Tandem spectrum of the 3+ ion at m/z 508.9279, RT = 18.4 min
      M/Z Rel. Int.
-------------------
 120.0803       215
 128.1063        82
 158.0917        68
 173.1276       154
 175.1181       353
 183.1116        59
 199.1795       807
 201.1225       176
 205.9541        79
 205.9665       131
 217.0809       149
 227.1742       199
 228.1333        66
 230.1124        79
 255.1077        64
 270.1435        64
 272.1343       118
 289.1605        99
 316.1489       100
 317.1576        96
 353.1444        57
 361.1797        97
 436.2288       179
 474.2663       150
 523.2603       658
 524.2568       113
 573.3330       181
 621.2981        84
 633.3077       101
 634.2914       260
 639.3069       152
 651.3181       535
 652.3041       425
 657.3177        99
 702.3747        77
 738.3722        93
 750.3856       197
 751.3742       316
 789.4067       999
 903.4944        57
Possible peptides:
1. VTQGTTSVVQSFNR isolated at M+1 - 85%
Mods: none
Formula: C64H106N20O23
Explained intensity: 44%
Bonds covered: 7 of 13
Precursor neutral mass: 1523.762 Da (M+1 peak)
Matched peaks:
- 120.08: immonium F
- 158.09: y1-NH3
- 173.13: a2
- 175.12: y1
- 183.11: b2-H2O
- 201.12: b2
- 228.13: internal VQ
- 230.11: internal TQ
- 272.13: y2-NH3
- 289.16: y2
- 317.16: y5-H2O++
- 436.23: y3
- 523.26: y4
- 633.31: y5-H2O
- 634.29: y5-NH3
- 651.32: y5
- 657.32: b7-H2O
- 750.39: y6

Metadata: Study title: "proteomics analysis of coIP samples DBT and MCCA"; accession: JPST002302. The analysed material came from Mus musculus. Sample details: treatment: anti-DBT antibody pull-down. The digestion used trypsin. Instrument: Q Exactive; fragmentation: HCD.